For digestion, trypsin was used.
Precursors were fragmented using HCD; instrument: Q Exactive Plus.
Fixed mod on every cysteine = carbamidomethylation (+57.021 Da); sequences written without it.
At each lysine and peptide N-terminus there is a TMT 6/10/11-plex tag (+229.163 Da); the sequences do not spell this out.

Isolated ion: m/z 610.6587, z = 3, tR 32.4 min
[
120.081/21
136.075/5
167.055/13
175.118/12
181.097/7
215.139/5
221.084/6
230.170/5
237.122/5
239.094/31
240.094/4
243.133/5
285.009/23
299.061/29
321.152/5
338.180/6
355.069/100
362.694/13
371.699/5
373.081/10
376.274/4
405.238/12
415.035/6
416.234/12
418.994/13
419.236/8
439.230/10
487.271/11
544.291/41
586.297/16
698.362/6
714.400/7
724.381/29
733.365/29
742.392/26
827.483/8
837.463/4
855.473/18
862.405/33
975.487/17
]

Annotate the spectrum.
{"175.118": "y1 +R", "338.180": "y2 +Y", "439.230": "y3 +T", "586.297": "y4 +F", "733.365": "y5 +F", "862.405": "y6 +E", "975.487": "y7 +I", "416.234": "b2 +AN[Deamidated]", "487.271": "b3 +A", "544.291": "b4 +G", "742.392": "b6 +PT", "855.473": "b7 +L", "321.152": "y2-NH3", "724.381": "b6-H2O", "837.463": "b7-H2O", "714.400": "a6", "827.483": "a7", "215.139": "internal-TL", "243.133": "internal-IE", "120.081": "immonium F", "136.075": "immonium Y", "230.170": "whole tag"}

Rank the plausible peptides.
  AN[Deamidated]AGPTLIEFFTYR (prob. 98%)

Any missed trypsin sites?
None present.

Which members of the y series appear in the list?
y1, y2, y3, y4, y5, y6 and y7.

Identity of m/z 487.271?
At m/z 487.271: b3, corresponding to the first 3 residues (ANA), charge 1+.